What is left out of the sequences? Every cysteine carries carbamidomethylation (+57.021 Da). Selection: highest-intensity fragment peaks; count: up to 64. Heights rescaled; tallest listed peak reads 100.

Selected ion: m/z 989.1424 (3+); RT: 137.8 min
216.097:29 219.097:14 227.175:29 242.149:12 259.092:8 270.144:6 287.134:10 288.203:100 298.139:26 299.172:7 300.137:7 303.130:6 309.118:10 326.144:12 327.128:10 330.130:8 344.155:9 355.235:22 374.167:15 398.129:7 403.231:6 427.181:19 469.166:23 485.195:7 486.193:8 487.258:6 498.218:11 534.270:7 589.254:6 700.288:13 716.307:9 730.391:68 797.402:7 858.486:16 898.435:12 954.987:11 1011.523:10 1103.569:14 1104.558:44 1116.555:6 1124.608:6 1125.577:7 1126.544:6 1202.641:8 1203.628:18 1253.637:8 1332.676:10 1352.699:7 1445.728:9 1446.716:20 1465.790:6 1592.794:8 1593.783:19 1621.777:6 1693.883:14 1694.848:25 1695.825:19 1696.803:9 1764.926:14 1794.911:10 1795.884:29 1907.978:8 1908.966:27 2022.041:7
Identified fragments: y2 +AE at 219.097, y7 at 716.307, b5 at 486.193, b21++ at 1125.577, b4-NH3 at 398.129, b5-NH3 at 469.166, b15-NH3 at 1592.794, b21-H2O++ at 1116.555
Match: QGDNAPMALVELVDRPEITEAPAEEAAE (toss-up, 60%)
Neutral mass: 2964.405 Da
Probably co-isolated: LIQSQSTNAILTTFNEVNMKPVMDLR/3 at m/z 988.51, with b2 at 227.175, y2 at 288.203, b3 at 355.235, y3 at 403.231, y4 at 534.270, y6 at 730.391, y7 at 858.486, y9 at 1103.569, y10 at 1202.641, y12 at 1445.728, y16 at 1907.978

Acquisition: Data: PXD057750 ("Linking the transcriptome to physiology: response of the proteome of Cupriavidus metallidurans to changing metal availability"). Species: Cupriavidus metallidurans CH34. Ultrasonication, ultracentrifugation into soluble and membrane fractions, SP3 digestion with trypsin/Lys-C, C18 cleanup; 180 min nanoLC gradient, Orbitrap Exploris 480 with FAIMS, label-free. The sample: medium: Tris-buffered mineral salt medium with sodium gluconate. Digestion protease: trypsin. Precursors were fragmented using HCD; instrument: Orbitrap Exploris 480.